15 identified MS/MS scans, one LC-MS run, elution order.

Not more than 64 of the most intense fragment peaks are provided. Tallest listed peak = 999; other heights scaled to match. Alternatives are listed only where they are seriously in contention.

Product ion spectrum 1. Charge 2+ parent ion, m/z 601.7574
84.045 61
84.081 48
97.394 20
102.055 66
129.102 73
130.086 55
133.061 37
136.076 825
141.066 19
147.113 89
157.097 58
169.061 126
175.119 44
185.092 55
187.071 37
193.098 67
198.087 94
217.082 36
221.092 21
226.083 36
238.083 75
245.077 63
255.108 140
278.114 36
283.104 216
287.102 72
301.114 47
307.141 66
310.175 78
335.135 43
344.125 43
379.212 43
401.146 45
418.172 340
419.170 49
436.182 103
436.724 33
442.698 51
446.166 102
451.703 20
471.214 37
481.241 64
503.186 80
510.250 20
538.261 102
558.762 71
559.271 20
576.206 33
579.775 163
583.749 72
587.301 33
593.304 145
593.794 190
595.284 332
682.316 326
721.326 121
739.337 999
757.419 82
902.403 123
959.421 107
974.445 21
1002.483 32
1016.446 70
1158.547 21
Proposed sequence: EGGGYGSGGGNYK
P(correct): 99%
Next best: none close
Elemental formula: C50H71N15O20
Monoisotopic mass: 1201.5000 Da
Mass error: +0.2 ppm
Share of listed intensity explained: 66%
Protein's organism: Nezara viridula
Peak identities: 739.337 (y8) | 136.076 (imm. Y) | 595.284 (y6) | 682.316 (y7) | 283.104 (b4-H2O) | 169.061 (b2-H2O) | 902.403 (y9) | 721.326 (y8-H2O) | 959.421 (y10) | 446.166 (b5-H2O) | 538.261 (y5) | 147.113 (y1) | 503.186 (b6-H2O) | 310.175 (y2) | 129.102 (y1-H2O) | 1016.446 (y11) | 193.098 (int GY-CO) | 102.055 (a1) | 481.241 (y4) | 84.045 (imm. E-H2O) | 130.086 (y1-NH3) | 442.698 (y9-H2O++) | 84.081 (imm. K-NH3) | 301.114 (b4) | 335.135 (int GNY) | 471.214 (y10-H2O++) | 187.071 (b2) | 278.114 (int NY) | 226.083 (b3-H2O) | 221.092 (int GY) | 451.703 (y9++)

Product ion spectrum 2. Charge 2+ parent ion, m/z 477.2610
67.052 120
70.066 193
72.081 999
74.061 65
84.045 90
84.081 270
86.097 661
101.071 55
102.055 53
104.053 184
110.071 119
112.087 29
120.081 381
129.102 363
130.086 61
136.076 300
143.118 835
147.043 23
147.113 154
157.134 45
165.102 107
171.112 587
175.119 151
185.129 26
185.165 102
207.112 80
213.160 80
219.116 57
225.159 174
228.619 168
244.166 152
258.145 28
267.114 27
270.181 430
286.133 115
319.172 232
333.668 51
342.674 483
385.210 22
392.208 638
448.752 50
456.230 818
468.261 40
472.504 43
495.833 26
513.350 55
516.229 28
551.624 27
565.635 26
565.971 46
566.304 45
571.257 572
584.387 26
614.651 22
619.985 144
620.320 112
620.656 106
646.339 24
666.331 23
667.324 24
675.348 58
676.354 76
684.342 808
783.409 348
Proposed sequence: GLVLDHGSR
P(correct): 99%
Next best: none close
Elemental formula: C40H68N14O13
Monoisotopic mass: 952.5090 Da
Mass error: -1.7 ppm
Share of listed intensity explained: 68%
Protein's organism: Nezara viridula
Peak identities: 72.081 (imm. V) | 143.118 (a2) | 456.230 (y4) | 684.342 (y6) | 86.097 (imm. L/I) | 392.208 (y7++) | 171.112 (b2) | 571.257 (y5) | 342.674 (y6++) | 270.181 (b3) | 783.409 (y7) | 319.172 (y3) | 228.619 (y4++) | 175.119 (y1) | 110.071 (imm. H) | 286.133 (y5++) | 185.165 (int LV-CO) | 213.160 (int LV) | 333.668 (y6-H2O++) | 448.752 (y8++) | 468.261 (precursor-H2O++) | 112.087 (imm. R-NH3) | 666.331 (y6-H2O)

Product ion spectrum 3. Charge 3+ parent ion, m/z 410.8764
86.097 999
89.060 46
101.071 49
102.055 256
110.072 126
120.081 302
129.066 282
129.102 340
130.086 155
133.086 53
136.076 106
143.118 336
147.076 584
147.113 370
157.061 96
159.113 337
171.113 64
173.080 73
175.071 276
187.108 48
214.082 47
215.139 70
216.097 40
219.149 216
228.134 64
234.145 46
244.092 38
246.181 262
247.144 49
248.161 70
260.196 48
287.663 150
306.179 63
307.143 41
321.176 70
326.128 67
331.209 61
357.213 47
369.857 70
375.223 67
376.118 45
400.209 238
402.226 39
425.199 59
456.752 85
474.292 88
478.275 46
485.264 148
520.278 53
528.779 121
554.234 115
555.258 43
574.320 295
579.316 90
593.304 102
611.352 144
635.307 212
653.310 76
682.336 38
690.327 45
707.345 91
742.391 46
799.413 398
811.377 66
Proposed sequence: SSSGIGMHVEVK
P(correct): 99%
Next best: none close
Elemental formula: C51H87N15O18S
Monoisotopic mass: 1229.6074 Da
Mass error: -0.0 ppm
Share of listed intensity explained: 60%
Protein's organism: Nezara viridula
Peak identities: 86.097 (imm. L/I) | 147.076 (a2) | 799.413 (y7) | 147.113 (y1) | 129.102 (y1-H2O) | 143.118 (int GI-CO) | 175.071 (b2) | 246.181 (y2) | 102.055 (imm. E) | 400.209 (y7++) | 130.086 (y1-NH3) | 485.264 (y9++) | 611.352 (y5) | 110.072 (imm. H) | 528.779 (y10++) | 157.061 (b2-H2O) | 474.292 (y4) | 456.752 (y8++) | 375.223 (y3) | 326.128 (int GMH) | 171.113 (int GI) | 228.134 (int GIG) | 306.179 (y5++) | 425.199 (int GMHV) | 357.213 (y3-H2O) | 742.391 (y6) | 244.092 (b3-H2O)

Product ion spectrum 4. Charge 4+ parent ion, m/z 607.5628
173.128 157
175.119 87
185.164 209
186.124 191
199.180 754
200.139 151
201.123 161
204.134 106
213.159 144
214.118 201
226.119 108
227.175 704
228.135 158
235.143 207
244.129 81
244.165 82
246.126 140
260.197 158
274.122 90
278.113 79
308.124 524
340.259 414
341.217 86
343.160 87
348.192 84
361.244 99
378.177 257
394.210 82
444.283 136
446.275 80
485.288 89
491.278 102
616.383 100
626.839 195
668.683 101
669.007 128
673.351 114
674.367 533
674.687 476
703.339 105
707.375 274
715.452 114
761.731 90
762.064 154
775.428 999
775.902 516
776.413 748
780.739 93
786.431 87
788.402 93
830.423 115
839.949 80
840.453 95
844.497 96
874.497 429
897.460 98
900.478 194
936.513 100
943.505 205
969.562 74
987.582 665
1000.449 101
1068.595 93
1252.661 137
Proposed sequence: SGYVNLDKPSNPSSHEVVAWIK
P(correct): 99%
Next best: none close
Elemental formula: C109H167N29O34
Monoisotopic mass: 2426.2230 Da
Mass error: -0.4 ppm
Share of listed intensity explained: 23%
Protein's organism: Nezara viridula
Peak identities: 308.124 (b3) | 775.902 (y14++) | 707.375 (y19+++) | 626.839 (y11++) | 260.197 (y2) | 762.064 (y20+++ M+1) | 1252.661 (y11) | 715.452 (y6) | 491.278 (y8++) | 616.383 (y5) | 897.460 (y16++) | 844.497 (y7) | 840.453 (y15++ M+1) | 1068.595 (y9) | 780.739 (y21+++) | 761.731 (y20+++) | 343.160 (int NLD) | 839.949 (y15++) | 446.275 (y3)

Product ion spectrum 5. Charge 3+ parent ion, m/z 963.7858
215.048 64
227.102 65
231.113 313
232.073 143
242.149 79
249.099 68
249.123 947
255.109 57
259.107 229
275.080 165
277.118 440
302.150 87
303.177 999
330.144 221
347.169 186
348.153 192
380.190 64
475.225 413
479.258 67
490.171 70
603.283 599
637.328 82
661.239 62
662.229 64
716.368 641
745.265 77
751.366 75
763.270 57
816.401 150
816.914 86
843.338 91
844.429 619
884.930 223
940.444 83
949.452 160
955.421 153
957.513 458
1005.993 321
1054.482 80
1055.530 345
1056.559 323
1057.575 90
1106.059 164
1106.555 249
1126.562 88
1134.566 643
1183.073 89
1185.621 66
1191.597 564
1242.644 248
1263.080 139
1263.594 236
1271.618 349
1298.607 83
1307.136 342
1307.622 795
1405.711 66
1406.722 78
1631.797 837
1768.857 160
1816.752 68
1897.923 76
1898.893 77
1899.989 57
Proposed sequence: EFAC[Carbamidomethyl]NGTVIEHPEYGEVLQLQGDQR
P(correct): 99%
Next best: none close
Elemental formula: C124H189N35O43S
Monoisotopic mass: 2888.3399 Da
Mass error: -1.5 ppm
Share of listed intensity explained: 82%
Protein's organism: Nezara viridula
Peak identities: 303.177 (y2) | 249.123 (a2) | 1631.797 (y14) | 1134.566 (y20++) | 716.368 (y6) | 844.429 (y7) | 603.283 (y5) | 1191.597 (y21++) | 957.513 (y8) | 277.118 (b2) | 475.225 (y4) | 1271.618 (y22++) | 1055.530 (y18++) | 1307.136 (y23++) | 1056.559 (y9) | 1005.993 (y17++) | 1106.555 (y19++ M+1) | 1242.644 (y11) | 259.107 (b2-H2O) | 884.930 (y15++) | 330.144 (b3-H2O) | 348.153 (b3) | 275.080 (int C[Carbamidomethyl]N) | 1106.059 (y19++) | 1768.857 (y15) | 949.452 (y16++) | 816.401 (y14++) | 232.073 (int AC[Carbamidomethyl]) | 1263.080 (y22-NH3++) | 1183.073 (y21-NH3++) | 302.150 (y5++) | 1298.607 (y23-NH3++) | 940.444 (y16-H2O++) | 242.149 (int LQ) | 1406.722 (y12 M+1) | 1897.923 (y16) | 490.171 (b4-H2O) | 1816.752 (b16-NH3) | 479.258 (y8++) | 1185.621 (y10) | 1405.711 (y12) | 227.102 (int PE) | 380.190 (int IEH) | 662.229 (b6-NH3) | 661.239 (b6-H2O) | 763.270 (b7-NH3)

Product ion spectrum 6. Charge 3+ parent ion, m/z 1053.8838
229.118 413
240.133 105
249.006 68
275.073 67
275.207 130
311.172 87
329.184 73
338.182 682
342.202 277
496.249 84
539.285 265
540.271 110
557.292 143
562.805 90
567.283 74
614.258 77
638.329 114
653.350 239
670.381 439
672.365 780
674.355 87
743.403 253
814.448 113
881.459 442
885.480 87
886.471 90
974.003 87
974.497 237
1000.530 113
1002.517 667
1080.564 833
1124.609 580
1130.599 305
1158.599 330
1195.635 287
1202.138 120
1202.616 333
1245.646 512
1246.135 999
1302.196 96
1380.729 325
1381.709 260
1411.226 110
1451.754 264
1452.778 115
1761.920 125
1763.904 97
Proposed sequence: DLITNISSGVGVGGGAPAAAAGGAAPAAAAAPAGGDKK
P(correct): 99%
Next best: none close
Elemental formula: C134H223N41O47
Monoisotopic mass: 3158.6320 Da
Mass error: -0.8 ppm
Share of listed intensity explained: 71%
Protein's organism: Nezara viridula
Peak identities: 1080.564 (y28++) | 672.365 (y7) | 1002.517 (y26++) | 1124.609 (y13) | 1245.646 (y32++) | 881.459 (y22++) | 670.381 (b6) | 229.118 (b2) | 1158.599 (y30++) | 1380.729 (y17) | 1195.635 (y14) | 342.202 (b3) | 539.285 (b5-H2O) | 1451.754 (y18) | 1381.709 (b16-NH3) | 743.403 (y8) | 653.350 (b6-NH3) | 557.292 (b5) | 275.207 (y2) | 1761.920 (y22) | 1202.138 (y31++) | 814.448 (y9) | 1000.530 (b10) | 540.271 (b5-NH3) | 240.133 (int APA) | 1302.196 (y33++) | 562.805 (y13++) | 311.172 (int APAA) | 885.480 (y10) | 974.003 (y25++) | 329.184 (int ITN)

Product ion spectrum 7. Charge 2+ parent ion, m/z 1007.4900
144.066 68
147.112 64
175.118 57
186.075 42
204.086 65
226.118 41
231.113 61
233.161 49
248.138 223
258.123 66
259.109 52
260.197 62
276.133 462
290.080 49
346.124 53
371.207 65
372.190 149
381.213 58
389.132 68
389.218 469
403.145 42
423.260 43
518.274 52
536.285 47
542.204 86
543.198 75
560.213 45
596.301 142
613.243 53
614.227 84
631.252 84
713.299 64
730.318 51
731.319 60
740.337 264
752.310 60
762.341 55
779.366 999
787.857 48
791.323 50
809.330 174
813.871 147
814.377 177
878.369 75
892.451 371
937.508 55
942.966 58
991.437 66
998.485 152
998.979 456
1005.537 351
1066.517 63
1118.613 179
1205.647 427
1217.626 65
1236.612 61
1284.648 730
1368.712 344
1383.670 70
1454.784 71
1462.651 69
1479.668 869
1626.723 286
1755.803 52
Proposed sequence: [Acetyl]-SSEGDKYSILLPTYNER
P(correct): 99%
Next best: none close
Elemental formula: C88H136N22O32
Monoisotopic mass: 2012.9691 Da
Mass error: -1.8 ppm
Share of listed intensity explained: 39%
Protein's organism: Nezara viridula
Peak identities: 779.366 (y6) | 998.979 (precursor-NH3++) | 1205.647 (y10) | 892.451 (y7) | 1005.537 (y8) | 1368.712 (y11) | 1118.613 (y9) | 809.330 (b7) | 998.485 (precursor-H2O++) | 389.132 (int SEGD) | 991.437 (b9-H2O) | 942.966 (y16++) | 175.118 (y1) | 762.341 (y6-NH3) | 346.124 (b3) | 791.323 (b7-H2O) | 403.145 (b4)

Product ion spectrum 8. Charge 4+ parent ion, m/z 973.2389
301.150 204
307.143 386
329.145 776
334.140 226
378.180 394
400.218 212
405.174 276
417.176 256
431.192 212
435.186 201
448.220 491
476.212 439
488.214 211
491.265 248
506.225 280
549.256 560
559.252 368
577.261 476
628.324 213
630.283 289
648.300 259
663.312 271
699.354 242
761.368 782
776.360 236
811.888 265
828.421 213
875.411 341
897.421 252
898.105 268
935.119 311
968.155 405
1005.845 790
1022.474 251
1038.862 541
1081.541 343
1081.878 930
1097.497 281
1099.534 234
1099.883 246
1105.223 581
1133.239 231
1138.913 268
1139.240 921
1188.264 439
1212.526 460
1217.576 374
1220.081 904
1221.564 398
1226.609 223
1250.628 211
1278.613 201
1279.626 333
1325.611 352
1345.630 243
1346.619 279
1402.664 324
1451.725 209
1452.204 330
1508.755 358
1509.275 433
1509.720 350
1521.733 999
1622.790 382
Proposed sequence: AAADFTAQVIVLNHPGQISNGYTPVLDC[Carbamidomethyl]HTAHIAC[Carbamidomethyl]K
P(correct): 90%
Next best: none close
Elemental formula: C170H265N49O52S2
Monoisotopic mass: 3888.9040 Da
Mass error: +5.8 ppm
Share of listed intensity explained: 72%
Protein's organism: Nezara viridula
Peak identities: 1521.733 (y13) | 1081.878 (y29+++ M+1) | 1139.240 (y31+++ M+1) | 1220.081 (y22++) | 1005.845 (y27+++) | 761.368 (y13++) | 329.145 (b4) | 1105.223 (y30+++) | 549.256 (y9++) | 1038.862 (y28+++) | 448.220 (a5) | 577.261 (b6) | 1212.526 (y10) | 476.212 (b5) | 968.155 (y26+++) | 378.180 (y3) | 307.143 (y2) | 1622.790 (y14) | 559.252 (b6-H2O) | 1325.611 (y11) | 1081.541 (y29+++) | 935.119 (y25+++) | 630.283 (b7-H2O) | 1097.497 (y9) | 405.174 (int AADF) | 663.312 (y11++) | 1138.913 (y31+++) | 811.888 (y14++) | 648.300 (b7) | 897.421 (y24+++) | 1022.474 (y18++) | 491.265 (y4) | 1345.630 (y24++) | 699.354 (y6) | 776.360 (b8) | 334.140 (int ADF) | 628.324 (y5) | 400.218 (int TAQV) | 1451.725 (y26++) | 301.150 (a4) | 435.186 (int ADFT)

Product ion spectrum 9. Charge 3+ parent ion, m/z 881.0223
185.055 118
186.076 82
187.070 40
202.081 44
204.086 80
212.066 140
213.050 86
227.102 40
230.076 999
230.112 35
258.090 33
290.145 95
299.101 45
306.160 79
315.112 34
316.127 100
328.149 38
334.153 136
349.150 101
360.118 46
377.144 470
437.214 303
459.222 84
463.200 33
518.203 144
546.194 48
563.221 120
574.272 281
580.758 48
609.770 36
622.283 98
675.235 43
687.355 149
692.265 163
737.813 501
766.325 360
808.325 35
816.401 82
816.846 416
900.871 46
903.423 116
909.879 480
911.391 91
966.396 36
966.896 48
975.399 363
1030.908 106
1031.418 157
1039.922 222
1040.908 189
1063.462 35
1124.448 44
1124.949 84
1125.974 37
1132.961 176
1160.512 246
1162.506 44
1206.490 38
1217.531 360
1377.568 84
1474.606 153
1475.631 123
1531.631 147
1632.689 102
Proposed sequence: DNFWEMGETGPC[Carbamidomethyl]GPC[Carbamidomethyl]SELHFDR
P(correct): 99%
Next best: none close
Elemental formula: C112H157N31O38S3
Monoisotopic mass: 2640.0468 Da
Mass error: -0.7 ppm
Share of listed intensity explained: 86%
Protein's organism: Nezara viridula
Peak identities: 230.076 (b2) | 737.813 (y12++) | 909.879 (y16++) | 377.144 (b3) | 816.846 (y14++) | 975.399 (y17++) | 766.325 (y13++) | 1217.531 (y10) | 437.214 (y3) | 574.272 (y4) | 1160.512 (y9) | 1039.922 (y18++) | 1132.961 (y19++) | 692.265 (b5) | 1031.418 (y18-NH3++) | 1474.606 (y12) | 687.355 (y5) | 1531.631 (y13) | 212.066 (b2-H2O) | 334.153 (int FW) | 563.221 (b4) | 903.423 (y7) | 1030.908 (y18-H2O++) | 1632.689 (y14) | 349.150 (a3) | 316.127 (int WE) | 290.145 (y2) | 213.050 (b2-NH3) | 1377.568 (y11) | 1124.949 (y19-NH3++ M+1) | 816.401 (y6) | 306.160 (int FW-CO) | 966.896 (y17-NH3++) | 546.194 (b4-NH3) | 580.758 (y9++) | 900.871 (y16-H2O++) | 360.118 (b3-NH3) | 202.081 (a2) | 1124.448 (y19-NH3++) | 675.235 (b5-NH3) | 187.070 (int GE) | 1206.490 (y20++) | 966.396 (y17-H2O++) | 808.325 (y14-NH3++) | 1063.462 (y8) | 315.112 (int GPC[Carbamidomethyl]) | 258.090 (int PC[Carbamidomethyl]) | 463.200 (int FWE)

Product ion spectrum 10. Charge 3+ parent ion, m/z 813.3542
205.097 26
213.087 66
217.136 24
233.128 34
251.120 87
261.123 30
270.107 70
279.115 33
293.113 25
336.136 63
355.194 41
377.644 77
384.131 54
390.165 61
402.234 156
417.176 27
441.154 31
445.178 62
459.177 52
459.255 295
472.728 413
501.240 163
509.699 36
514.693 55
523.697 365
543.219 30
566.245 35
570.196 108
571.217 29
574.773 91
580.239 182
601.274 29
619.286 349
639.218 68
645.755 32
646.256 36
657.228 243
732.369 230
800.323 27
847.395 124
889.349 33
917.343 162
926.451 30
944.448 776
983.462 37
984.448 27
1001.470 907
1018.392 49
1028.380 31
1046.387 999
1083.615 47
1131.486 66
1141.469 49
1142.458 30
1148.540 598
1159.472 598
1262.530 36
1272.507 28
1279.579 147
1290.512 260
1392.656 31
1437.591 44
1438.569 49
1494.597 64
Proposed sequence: DMHGESPYEIMFGPDIC[Carbamidomethyl]GPGTK
P(correct): 99%
Next best: none close
Elemental formula: C105H156N26O35S3
Monoisotopic mass: 2437.0389 Da
Mass error: +0.8 ppm
Share of listed intensity explained: 94%
Protein's organism: Nezara viridula
Peak identities: 1046.387 (b9) | 1001.470 (y10) | 944.448 (y9) | 1148.540 (y11) | 1159.472 (b10) | 472.728 (y9++) | 523.697 (b9++) | 619.286 (y6) | 459.255 (y5) | 1290.512 (b11) | 657.228 (b6) | 732.369 (y7) | 580.239 (b10++) | 501.240 (y10++) | 917.343 (b8) | 402.234 (y4) | 1279.579 (y12) | 847.395 (y8) | 570.196 (b5) | 574.773 (y11++) | 251.120 (int MF-CO) | 377.644 (b7++) | 270.107 (int GPD) | 639.218 (b6-H2O) | 213.087 (int PD) | 1494.597 (b13) | 336.136 (int MFG) | 390.165 (int PYE) | 514.693 (b9-H2O++) | 384.131 (b3) | 459.177 (b8++) | 1018.392 (a9) | 1141.469 (b10-H2O) | 1437.591 (b12) | 983.462 (y10-H2O) | 646.256 (b11++ M+1) | 233.128 (int PY-CO) | 279.115 (int MF) | 889.349 (a8) | 645.755 (b11++) | 1028.380 (b9-H2O) | 441.154 (b4) | 1392.656 (y13) | 543.219 (int PDIC[Carbamidomethyl]G) | 261.123 (int PY) | 601.274 (y6-H2O) | 1272.507 (b11-H2O) | 984.448 (y10-NH3) | 417.176 (int FGPD) | 205.097 (int FG) | 293.113 (int YE)

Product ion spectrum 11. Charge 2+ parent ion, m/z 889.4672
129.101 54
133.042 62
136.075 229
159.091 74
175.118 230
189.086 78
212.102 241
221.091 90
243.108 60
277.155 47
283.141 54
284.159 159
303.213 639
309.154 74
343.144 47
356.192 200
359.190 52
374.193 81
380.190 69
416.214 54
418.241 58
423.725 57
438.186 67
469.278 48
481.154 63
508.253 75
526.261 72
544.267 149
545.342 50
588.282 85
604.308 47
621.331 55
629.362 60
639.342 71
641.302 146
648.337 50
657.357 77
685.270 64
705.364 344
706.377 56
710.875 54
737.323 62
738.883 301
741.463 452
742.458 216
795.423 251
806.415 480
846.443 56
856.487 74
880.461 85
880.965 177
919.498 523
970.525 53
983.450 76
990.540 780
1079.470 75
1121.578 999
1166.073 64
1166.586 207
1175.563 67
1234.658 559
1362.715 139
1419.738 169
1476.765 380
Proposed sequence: STIGGQIMALTGMVDKR
P(correct): 99%
Next best: none close
Elemental formula: C74H132N22O24S2
Monoisotopic mass: 1776.9226 Da
Mass error: -1.6 ppm
Share of listed intensity explained: 68%
Protein's organism: Nezara viridula
Peak identities: 1121.578 (y10) | 990.540 (y9) | 303.213 (y2) | 1234.658 (y11) | 919.498 (y8) | 806.415 (y7) | 1476.765 (y14) | 705.364 (y6) | 738.883 (y14++) | 795.423 (y15++) | 175.118 (y1) | 356.192 (int IGGQ) | 880.965 (precursor-H2O++ M+1) | 1419.738 (y13) | 284.159 (b3-H2O) | 544.267 (b6) | 1362.715 (y12) | 880.461 (precursor-H2O++) | 189.086 (b2) | 657.357 (b7) | 526.261 (b6-H2O) | 639.342 (b7-H2O) | 243.108 (int GGQ) | 629.362 (a7) | 418.241 (y3) | 416.214 (b5) | 359.190 (b4) | 648.337 (y5)
Probably co-isolated: YGLPPVTTHNVVDDWNDPVLSAVR (3+, m/z 888.79): 221.091 (b2) | 545.342 (y5) | 741.463 (y7) | 856.487 (y8) | 970.525 (y9)

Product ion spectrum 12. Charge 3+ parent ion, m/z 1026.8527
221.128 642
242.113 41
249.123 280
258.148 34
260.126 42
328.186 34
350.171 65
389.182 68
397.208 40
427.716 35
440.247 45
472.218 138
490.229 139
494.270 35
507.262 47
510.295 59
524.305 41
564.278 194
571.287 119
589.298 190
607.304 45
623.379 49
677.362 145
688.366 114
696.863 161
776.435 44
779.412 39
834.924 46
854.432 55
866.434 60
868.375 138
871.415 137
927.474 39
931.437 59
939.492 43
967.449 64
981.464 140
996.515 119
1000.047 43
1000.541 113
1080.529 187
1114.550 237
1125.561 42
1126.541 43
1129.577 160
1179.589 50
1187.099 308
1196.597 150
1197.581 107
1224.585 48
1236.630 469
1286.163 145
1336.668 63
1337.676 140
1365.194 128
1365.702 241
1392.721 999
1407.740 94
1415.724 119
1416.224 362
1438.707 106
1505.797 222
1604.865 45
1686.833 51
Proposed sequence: TFTGTVVDSGDGVTHVIPVAEGYVIGSC[Carbamidomethyl]IK
P(correct): 99%
Next best: none close
Elemental formula: C136H216N34O45S
Monoisotopic mass: 3077.5380 Da
Mass error: -0.5 ppm
Share of listed intensity explained: 72%
Protein's organism: Nezara viridula
Peak identities: 1392.721 (y13) | 221.128 (a2) | 1236.630 (y24++) | 1416.224 (y28++ M+1) | 1187.099 (y23++) | 249.123 (b2) | 1365.702 (y27++ M+1) | 1505.797 (y14) | 564.278 (y5) | 589.298 (b6-H2O) | 696.863 (y13++) | 1129.577 (y22++) | 1196.597 (y11) | 677.362 (y6) | 1286.163 (y25++) | 490.229 (b5-H2O) | 1365.194 (y27++) | 1415.724 (y28++) | 996.515 (y9) | 688.366 (b7-H2O) | 389.182 (b4-H2O) | 350.171 (b3) | 1336.668 (y26++) | 1686.833 (b17) | 1179.589 (y11-NH3) | 507.262 (y4) | 834.924 (b17-H2O++) | 1604.865 (y15) | 607.304 (b6) | 776.435 (y7) | 939.492 (y8) | 1000.047 (y19++) | 1125.561 (y10) | 260.126 (int TGT) | 242.113 (int TGT-H2O) | 397.208 (int PVAE)

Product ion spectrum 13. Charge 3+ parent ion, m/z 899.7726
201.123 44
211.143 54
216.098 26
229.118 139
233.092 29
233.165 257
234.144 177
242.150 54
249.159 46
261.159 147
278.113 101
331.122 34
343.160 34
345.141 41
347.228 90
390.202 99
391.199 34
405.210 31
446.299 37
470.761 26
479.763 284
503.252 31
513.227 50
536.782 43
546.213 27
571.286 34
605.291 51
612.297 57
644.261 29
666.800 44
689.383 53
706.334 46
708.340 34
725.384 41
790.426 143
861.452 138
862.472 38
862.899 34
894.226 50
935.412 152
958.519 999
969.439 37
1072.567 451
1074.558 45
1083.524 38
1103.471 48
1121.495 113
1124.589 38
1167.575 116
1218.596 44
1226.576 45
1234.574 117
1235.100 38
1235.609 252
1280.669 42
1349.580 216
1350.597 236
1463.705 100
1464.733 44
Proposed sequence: FIESQTNDWIDLYNPATNEVISK
P(correct): 99%
Next best: none close
Elemental formula: C121H181N29O41
Monoisotopic mass: 2696.2970 Da
Mass error: -0.4 ppm
Share of listed intensity explained: 77%
Protein's organism: Nezara viridula
Peak identities: 958.519 (y9) | 1072.567 (y10) | 479.763 (y9++) | 233.165 (a2) | 1235.609 (y11) | 1349.580 (b11) | 234.144 (y2) | 935.412 (b8) | 261.159 (b2) | 790.426 (y7) | 229.118 (int ID) | 861.452 (y8) | 1234.574 (b10) | 1121.495 (b9) | 278.113 (int YN) | 390.202 (b3) | 347.228 (y3) | 612.297 (int PATNEV) | 689.383 (y6) | 605.291 (b5) | 513.227 (int PATNE) | 1103.471 (b9-H2O) | 706.334 (b6) | 1218.596 (y11-NH3) | 201.123 (int IS) | 536.782 (y10++) | 345.141 (int ESQ) | 446.299 (y4) | 331.122 (int TND) | 391.199 (int LYN) | 343.160 (int NEV) | 216.098 (int SQ) | 470.761 (y9-H2O++)

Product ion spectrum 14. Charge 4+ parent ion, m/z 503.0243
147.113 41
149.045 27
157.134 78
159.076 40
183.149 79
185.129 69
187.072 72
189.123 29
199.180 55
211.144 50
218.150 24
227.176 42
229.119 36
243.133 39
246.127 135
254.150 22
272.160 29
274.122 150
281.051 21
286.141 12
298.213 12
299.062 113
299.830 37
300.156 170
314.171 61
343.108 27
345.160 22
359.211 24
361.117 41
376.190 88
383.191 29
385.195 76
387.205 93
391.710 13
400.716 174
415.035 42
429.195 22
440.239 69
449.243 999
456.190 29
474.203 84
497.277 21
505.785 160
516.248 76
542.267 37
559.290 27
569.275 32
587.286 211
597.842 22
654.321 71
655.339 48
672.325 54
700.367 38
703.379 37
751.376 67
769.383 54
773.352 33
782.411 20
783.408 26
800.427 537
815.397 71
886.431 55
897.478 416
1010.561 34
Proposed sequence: C[Carbamidomethyl]LIEALDAILPPSRPTDK
P(correct): 99%
Next best: none close
Elemental formula: C88H149N23O28S
Monoisotopic mass: 2008.0663 Da
Mass error: +0.9 ppm
Share of listed intensity explained: 81%
Peak identities: 449.243 (y8++) | 800.427 (y7) | 897.478 (y8) | 587.286 (b5) | 400.716 (y7++) | 300.156 (int ALD) | 505.785 (y9++) | 274.122 (b2) | 246.127 (a2) | 387.205 (b3) | 183.149 (int LP-CO) | 157.134 (int AL-CO) | 516.248 (b4) | 187.072 (int DA) | 654.321 (int PSRPTD) | 815.397 (b7) | 440.239 (y8-H2O++) | 185.129 (int AL) | 314.171 (int IEA) | 199.180 (int LI-CO) | 886.431 (b8) | 211.144 (int LP) | 227.176 (int LI) | 147.113 (y1) | 159.076 (int DA-CO) | 243.133 (int IE) | 700.367 (b6) | 299.830 (y8+++) | 703.379 (y6) | 229.119 (int LD) | 1010.561 (y9) | 569.275 (b5-H2O) | 559.290 (a5) | 359.211 (a3) | 429.195 (int EALD) | 597.842 (y11++) | 497.277 (y9-NH3++) | 782.411 (y7-H2O) | 391.710 (y7-H2O++) | 298.213 (int AIL)

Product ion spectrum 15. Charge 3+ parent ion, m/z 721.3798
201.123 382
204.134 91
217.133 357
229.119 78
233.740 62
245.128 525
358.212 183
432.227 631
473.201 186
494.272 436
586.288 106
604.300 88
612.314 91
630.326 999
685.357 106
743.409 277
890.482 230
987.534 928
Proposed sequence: EVFDLVNSTGLPFLPTPMGK
P(correct): 90%
Next best: none close
Elemental formula: C100H156N22O29S
Monoisotopic mass: 2161.1129 Da
Mass error: +2.1 ppm
Share of listed intensity explained: 99%
Protein's organism: Nezara viridula
Peak identities: 630.326 (y6) | 987.534 (y9) | 432.227 (y4) | 245.128 (int PF) | 494.272 (y9++) | 201.123 (a2) | 217.133 (int PF-CO) | 743.409 (y7) | 890.482 (y8) | 473.201 (b4-H2O) | 358.212 (int LPF) | 685.357 (b6-H2O) | 586.288 (b5-H2O) | 204.134 (y2) | 612.314 (y6-H2O) | 604.300 (b5) | 229.119 (b2)

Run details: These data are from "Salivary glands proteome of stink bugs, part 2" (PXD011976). Sample origin: Nezara viridula. Sample details: material: salivary glands; sex and stage: mature female; extract: soluble protein extract, trypsin digest. The digest was prepared with trypsin. Measurements were performed with Q Exactive Plus as the instrument.